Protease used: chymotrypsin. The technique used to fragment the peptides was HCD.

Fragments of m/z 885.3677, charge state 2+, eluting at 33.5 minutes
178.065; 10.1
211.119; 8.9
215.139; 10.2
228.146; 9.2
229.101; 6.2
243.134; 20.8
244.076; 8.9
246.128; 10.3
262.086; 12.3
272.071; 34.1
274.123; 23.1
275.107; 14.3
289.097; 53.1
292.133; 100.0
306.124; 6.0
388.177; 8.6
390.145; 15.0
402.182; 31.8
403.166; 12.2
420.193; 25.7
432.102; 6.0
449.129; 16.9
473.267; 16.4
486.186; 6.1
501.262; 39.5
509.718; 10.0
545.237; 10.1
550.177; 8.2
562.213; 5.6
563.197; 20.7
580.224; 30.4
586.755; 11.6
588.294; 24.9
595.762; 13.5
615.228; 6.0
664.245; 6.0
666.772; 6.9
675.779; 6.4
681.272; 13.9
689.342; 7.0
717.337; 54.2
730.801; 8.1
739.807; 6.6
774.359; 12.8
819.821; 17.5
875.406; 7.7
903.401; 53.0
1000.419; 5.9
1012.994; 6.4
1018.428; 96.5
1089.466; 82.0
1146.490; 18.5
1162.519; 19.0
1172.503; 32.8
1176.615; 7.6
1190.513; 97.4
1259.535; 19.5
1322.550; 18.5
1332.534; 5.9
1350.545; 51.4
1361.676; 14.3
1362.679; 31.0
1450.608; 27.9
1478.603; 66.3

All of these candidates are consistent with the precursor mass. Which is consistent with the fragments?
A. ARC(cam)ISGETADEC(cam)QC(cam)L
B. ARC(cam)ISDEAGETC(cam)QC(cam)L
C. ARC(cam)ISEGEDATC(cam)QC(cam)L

C, ARC(cam)ISEGEDATC(cam)QC(cam)L. b and y ions matched: 16 for A, 18 for B and 22 for C.

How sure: very high, 99%
Fragment assignments: 292.133 (y2) | 1190.513 (b11) | 1018.428 (b9) | 1089.466 (b10) | 1478.603 (b13) | 717.337 (b6) | 289.097 (internal C(cam)Q) | 903.401 (b8) | 1350.545 (b12) | 501.262 (b4) | 1172.503 (b11-18) | 402.182 (y3-18) | 580.224 (y4) | 1450.608 (a13) | 420.193 (y3) | 588.294 (b5) | 274.123 (y2-18) | 563.197 (y4-17) | 1162.519 (a11) | 1322.550 (a12) | 819.821 (b14(2+)) | 449.129 (internal C(cam)QC(cam)) | 473.267 (a4) | 390.145 (internal TC(cam)Q) | 681.272 (y5) | 595.762 (b11(2+)) | 774.359 (b7) | 262.086 (internal TC(cam)) | 403.166 (y3-17) | 586.755 (b11-18(2+)) | 545.237 (b10(2+)) | 509.718 (b9(2+)) | 228.146 (b2) | 244.076 (internal TC(cam)-18) | 211.119 (b2-17) | 388.177 (b3) | 550.177 (internal TC(cam)QC(cam)) | 730.801 (b13-18(2+)) | 875.406 (a8) | 689.342 (a6) | 666.772 (b12-18(2+)) | 739.807 (b13(2+)) | 675.779 (b12(2+)) | 664.245 (y5-17) | 1332.534 (b12-18) | 1000.419 (b9-18) | 562.213 (y4-18)